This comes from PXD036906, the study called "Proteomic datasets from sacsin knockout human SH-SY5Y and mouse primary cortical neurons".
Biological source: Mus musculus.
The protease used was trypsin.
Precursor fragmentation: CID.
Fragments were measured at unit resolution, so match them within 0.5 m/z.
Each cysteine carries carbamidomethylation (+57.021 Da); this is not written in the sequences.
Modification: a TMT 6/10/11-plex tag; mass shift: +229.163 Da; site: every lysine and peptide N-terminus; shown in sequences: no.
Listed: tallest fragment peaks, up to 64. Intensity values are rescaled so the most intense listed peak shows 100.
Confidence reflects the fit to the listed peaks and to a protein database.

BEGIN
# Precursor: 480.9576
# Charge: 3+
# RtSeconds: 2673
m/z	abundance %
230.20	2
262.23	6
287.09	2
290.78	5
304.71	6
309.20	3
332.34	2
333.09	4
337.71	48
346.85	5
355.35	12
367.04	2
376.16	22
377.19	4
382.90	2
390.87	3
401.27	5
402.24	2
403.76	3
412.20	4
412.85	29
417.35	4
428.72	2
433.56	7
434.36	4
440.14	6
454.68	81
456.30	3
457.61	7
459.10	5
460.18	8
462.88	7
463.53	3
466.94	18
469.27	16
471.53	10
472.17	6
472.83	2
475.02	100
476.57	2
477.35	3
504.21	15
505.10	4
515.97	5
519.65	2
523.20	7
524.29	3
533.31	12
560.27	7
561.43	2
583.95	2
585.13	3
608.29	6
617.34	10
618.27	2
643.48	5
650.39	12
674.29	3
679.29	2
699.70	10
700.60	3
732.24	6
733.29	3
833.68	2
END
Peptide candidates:
1. QLHTDLQK: 98%
Molecular formula: C58[13C]8H111N15[15N]2O18; Theoretical neutral mass: 1439.8502 Da; Mass error: +0.5 ppm; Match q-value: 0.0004; Protein match: Signal-induced proliferation-associated 1-like protein 3 (Sipa1l3, G3X9J0); Residues: 1722-1729; Organism: Mus musculus; Order not fixed by the main ion series: Q1-H3
Explained peaks: 475.02 -> p-H2O^3 | 412.85 -> b5^2 | 376.16 -> y1 | 469.27 -> b6^2 | 504.21 -> y2 | 533.31 -> b7^2 or y7-H2O^2 | 355.35 -> b4^2 | 617.34 -> y3 | 608.29 -> b3 | 417.35 -> y5^2 | 377.19 -> y1 iso1 | 505.10 -> y2 iso1 | 618.27 -> y3 iso1